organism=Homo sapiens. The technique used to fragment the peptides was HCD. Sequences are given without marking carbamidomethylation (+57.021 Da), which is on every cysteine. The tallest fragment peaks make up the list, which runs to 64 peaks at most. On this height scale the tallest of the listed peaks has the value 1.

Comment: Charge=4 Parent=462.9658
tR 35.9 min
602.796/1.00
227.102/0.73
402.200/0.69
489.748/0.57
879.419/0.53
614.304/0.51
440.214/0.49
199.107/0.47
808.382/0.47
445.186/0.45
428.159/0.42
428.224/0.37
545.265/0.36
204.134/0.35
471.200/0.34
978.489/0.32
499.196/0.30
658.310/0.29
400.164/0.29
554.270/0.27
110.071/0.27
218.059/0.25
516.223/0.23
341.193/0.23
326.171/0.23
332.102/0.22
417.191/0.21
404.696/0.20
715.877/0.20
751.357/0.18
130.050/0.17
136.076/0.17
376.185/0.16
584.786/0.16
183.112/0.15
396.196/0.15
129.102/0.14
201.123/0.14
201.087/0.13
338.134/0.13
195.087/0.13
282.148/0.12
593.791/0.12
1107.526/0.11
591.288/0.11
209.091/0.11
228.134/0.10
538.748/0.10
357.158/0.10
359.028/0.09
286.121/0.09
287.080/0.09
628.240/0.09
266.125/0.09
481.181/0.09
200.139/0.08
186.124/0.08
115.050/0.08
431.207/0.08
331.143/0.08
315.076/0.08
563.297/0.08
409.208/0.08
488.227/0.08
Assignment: GCNLAEPEVAGHWSHGK (prob. 0.99)
Molecular formula: C79H117N25O25S | Calculated monoisotopic mass: 1847.8373 Da | Precursor mass error: -1.7 ppm | Explained intensity: 81% | Bond coverage: 14 of 16 | Protein match: Kelch domain-containing protein 9 (KLHDC9, Q8NEP7) | Protein positions: 211-227 | Protein's organism: Homo sapiens | Observed mass: 1847.834 Da | Residues whose order the peaks leave open: G1-C2, G16-K17
Fragment annotation:
* 110.071 = Imm-H
* 129.102 = y1-H2O
* 186.124 = y2-H2O
* 195.087 = GH internal
* 199.107 = EP-CO internal
* 200.139 = NL-CO internal
* 201.087 = AE internal
* 204.134 = y2
* 209.091 = EP-H2O internal
* 218.059 = b2
* 227.102 = EP internal
* 228.134 = NL internal
* 266.125 = AGH internal
* 315.076 = b3-NH3
* 326.171 = PEV internal
* 332.102 = b3
* 341.193 = y3
* 376.185 = y6^2+
* 402.200 = y11^3+
* 404.696 = y7^2+
* 417.191 = a4
* 428.159 = b4-NH3
* 428.224 = y4
* 431.207 = y8-H2O^2+
* 440.214 = y8^2+
* 445.186 = b4
* 488.227 = a5
* 489.748 = y9^2+
* 499.196 = b5-NH3
* 516.223 = b5
* 545.265 = y10-H2O^2+
* 554.270 = y10^2+
* 591.288 = PEVAGH internal
* 593.791 = y11-H2O^2+
* 602.796 = y11^2+
* 614.304 = y5
* 628.240 = b6-NH3
* 658.310 = y12-H2O^2+
* 751.357 = y6
* 808.382 = y7
* 879.419 = y8
* 978.489 = y9
* 1107.526 = y10